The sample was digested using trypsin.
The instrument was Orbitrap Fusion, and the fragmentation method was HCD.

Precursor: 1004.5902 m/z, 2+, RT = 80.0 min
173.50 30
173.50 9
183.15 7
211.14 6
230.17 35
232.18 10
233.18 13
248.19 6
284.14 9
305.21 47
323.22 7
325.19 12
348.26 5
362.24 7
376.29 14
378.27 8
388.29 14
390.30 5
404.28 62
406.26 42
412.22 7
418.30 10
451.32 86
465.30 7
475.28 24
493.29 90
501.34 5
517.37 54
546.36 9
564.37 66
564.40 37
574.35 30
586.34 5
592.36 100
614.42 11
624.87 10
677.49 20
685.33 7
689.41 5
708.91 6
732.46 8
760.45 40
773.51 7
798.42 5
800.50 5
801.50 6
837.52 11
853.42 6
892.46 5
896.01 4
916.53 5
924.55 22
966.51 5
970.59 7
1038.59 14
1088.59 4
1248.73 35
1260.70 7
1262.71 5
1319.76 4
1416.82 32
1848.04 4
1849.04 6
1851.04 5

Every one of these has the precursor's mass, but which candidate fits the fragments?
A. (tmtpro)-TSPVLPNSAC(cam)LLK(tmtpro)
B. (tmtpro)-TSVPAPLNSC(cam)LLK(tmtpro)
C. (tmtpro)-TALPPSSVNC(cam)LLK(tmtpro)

Answer B: (tmtpro)-TSVPAPLNSC(cam)LLK(tmtpro).

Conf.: 99%
Assignments:
ion	m/z
int. PL-28	183.15
int. PL	211.14
whole tag	305.21
int. PLN	325.19
a1	378.27
b1	406.26
int. PLNS	412.22
y1	451.32
a2	465.30
b2-18	475.28
b2	493.29
a3	564.37
y2	564.40
b3-18	574.35
b3	592.36
y8(2+)	624.87
y3	677.49
int. PLNSC(cam)L	685.33
b4	689.41
y10(2+)	708.91
a5	732.46
b5	760.45
y4	837.52
y5	924.55
b7	970.59
y6	1038.59
y8	1248.73
y9	1319.76
y10	1416.82